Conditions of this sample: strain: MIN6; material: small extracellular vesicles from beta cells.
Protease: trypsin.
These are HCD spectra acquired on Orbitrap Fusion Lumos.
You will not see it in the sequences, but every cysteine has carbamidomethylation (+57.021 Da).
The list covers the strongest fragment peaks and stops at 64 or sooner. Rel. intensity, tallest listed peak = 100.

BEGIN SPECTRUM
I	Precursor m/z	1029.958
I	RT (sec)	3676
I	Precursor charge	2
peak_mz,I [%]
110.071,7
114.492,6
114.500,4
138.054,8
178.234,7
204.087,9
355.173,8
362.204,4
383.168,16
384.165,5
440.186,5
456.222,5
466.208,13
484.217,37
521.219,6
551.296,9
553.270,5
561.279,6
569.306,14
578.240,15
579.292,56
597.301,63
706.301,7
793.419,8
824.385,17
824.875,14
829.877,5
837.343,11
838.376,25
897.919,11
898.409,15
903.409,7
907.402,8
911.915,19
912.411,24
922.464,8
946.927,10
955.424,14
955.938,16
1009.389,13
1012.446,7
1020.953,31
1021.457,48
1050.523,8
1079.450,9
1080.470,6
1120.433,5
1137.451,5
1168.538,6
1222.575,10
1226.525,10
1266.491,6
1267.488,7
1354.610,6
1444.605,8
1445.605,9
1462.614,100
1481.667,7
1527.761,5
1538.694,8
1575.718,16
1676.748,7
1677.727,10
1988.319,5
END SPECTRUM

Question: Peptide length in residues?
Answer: Length: 19 residues.

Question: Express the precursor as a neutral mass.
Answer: Multiplying (m/z − 1.00728) by 2 gives a neutral mass of 2057.901 Da.

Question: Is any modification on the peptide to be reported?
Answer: No, none.

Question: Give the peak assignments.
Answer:
521.219 → y4
578.240 → y5 +G
706.301 → y6 +Q
837.343 → y7 +M
1009.389 → y9 +GD
1137.451 → y10 +Q
1266.491 → y11 +E
1462.614 → y13 +PV
1676.748 → y15 +TL
907.402 → y16++ +H
383.168 → b4
484.217 → b5 +T
597.301 → b6 +L
793.419 → b8 +PV
922.464 → b9 +E
1050.523 → b10 +Q
1222.575 → b12 +GD
1481.667 → b14 +MQ
1538.694 → b15 +G
838.376 → b16++ +H
911.915 → b17++ +F
955.424 → b18++ +S
1120.433 → y10-NH3
1444.605 → y13-H2O
898.409 → y16-H2O++
466.208 → b5-H2O
579.292 → b6-H2O
829.877 → b16-NH3++
903.409 → b17-NH3++
946.927 → b18-NH3++
355.173 → a4
456.222 → a5
569.306 → a6
1020.953 → p-H2O++
110.071 → Imm-H
912.411 → b17++ iso1
1021.457 → p-H2O++ iso1
1267.488 → y11 iso1
1445.605 → y13-H2O iso1

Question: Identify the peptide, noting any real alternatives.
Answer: SGTHTLPVEQGDMQGHFSM [99%]